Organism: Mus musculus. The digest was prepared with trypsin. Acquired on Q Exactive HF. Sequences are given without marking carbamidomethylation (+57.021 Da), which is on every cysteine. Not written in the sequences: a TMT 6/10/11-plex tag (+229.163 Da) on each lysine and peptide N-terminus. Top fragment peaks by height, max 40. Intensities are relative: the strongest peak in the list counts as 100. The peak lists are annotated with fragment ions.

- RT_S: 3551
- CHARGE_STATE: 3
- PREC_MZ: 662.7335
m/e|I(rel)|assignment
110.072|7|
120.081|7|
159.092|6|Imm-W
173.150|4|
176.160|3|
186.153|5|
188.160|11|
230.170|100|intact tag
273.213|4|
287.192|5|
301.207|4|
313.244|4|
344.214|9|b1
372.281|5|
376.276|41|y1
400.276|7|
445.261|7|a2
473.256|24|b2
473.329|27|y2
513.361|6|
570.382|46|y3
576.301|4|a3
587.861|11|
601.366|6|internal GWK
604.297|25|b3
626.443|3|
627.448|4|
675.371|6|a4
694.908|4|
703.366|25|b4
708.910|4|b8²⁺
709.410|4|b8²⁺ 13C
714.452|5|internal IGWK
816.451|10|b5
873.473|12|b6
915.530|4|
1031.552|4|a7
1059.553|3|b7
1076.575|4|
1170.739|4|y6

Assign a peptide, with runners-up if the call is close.
NEMVIGWKPPK (prob. 99%)

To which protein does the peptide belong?
Myomesin-3 (Myom3, A2ABU4), residues 716 to 726.

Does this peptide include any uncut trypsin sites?
No.

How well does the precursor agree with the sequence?
m/z (calc) = 662.7320; error = +2.3 ppm.